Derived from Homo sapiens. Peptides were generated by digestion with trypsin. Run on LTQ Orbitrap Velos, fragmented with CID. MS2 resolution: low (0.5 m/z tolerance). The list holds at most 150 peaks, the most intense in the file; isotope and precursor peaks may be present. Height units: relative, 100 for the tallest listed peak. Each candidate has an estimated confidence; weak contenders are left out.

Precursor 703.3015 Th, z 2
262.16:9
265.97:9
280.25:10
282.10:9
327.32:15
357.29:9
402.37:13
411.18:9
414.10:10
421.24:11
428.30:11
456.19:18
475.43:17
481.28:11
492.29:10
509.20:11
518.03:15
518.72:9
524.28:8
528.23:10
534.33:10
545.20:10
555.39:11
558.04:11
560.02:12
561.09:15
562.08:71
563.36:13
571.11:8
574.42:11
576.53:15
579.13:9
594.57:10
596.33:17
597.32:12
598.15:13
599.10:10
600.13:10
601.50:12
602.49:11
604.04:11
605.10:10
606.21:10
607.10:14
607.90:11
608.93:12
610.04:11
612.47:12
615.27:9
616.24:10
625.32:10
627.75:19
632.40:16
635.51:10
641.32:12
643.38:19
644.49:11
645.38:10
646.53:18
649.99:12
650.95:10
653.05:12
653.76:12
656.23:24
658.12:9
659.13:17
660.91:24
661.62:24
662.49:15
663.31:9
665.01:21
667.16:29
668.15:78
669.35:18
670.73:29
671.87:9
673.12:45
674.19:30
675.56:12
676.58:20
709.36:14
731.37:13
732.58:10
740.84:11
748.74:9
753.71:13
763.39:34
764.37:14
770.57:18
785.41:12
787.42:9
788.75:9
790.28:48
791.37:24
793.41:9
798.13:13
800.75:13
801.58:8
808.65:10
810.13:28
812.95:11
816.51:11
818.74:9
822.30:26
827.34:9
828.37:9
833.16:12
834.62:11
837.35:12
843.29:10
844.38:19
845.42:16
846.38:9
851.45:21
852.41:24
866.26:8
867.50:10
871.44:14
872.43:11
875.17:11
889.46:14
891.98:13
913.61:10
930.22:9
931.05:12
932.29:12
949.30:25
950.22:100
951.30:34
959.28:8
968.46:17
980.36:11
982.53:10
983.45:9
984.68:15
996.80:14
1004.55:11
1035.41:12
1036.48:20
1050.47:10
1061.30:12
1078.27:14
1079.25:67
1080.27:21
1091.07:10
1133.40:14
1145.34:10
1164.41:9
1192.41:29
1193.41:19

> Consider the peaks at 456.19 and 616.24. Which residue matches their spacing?
Delta = 160.05; match: cysteine (C) with carbamidomethylation (residue mass 160.03).

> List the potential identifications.
VNIEC(cam)VEC(cam)C(cam)GR(+10)
Match confidence: 0.99

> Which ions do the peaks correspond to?
562.08 y4, 790.28 y6, 950.22 y7, 1079.25 y8, 1192.41 y9, 456.19 b4, 616.24 b5, 844.38 b7, 1164.41 b9, 598.15 b5-H2O, 791.37 y6 13C, 951.30 y7 13C, 1080.27 y8 13C, 1193.41 y9 13C

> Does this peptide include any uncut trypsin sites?
No missed sites.

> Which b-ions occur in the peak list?
b4, b5, b7 and b9.

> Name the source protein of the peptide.
Transforming growth factor-beta receptor-associated protein 1 (TGFBRAP1, Q8WUH2), residues 25 to 35.